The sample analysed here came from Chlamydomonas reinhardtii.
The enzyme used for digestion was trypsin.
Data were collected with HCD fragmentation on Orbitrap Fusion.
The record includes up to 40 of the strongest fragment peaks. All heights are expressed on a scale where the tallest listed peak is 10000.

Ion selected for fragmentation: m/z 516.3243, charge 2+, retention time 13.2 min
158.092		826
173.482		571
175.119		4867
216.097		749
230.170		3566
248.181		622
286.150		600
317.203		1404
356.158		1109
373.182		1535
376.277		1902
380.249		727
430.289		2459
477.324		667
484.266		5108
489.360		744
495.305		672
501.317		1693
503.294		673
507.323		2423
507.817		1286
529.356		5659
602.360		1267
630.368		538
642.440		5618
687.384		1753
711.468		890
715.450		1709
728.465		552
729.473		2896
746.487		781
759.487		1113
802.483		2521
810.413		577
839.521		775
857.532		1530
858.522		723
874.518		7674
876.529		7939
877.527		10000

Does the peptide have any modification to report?
Yes, it carries a TMT 6/10/11-plex tag on the N-terminus.

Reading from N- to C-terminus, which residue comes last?
Arginine (R).

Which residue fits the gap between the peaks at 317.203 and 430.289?
The peaks are 113.086 apart, matching leucine or isoleucine (L/I) with residue mass 113.084.

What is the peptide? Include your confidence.
  (tmt)-SIVISQR (very strong, 99%)

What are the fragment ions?
175.119 (y1), 503.294 (y4), 602.360 (y5), 715.450 (y6), 317.203 (b1), 430.289 (b2), 529.356 (b3), 642.440 (b4), 729.473 (b5), 857.532 (b6), 158.092 (y1-NH3), 286.150 (y2-NH3), 373.182 (y3-NH3), 711.468 (b5-H2O), 839.521 (b6-H2O), 507.323 (parent-H2O^2+), 507.817 (parent-NH3^2+), 216.097 (int. SQ), 230.170 (whole tag)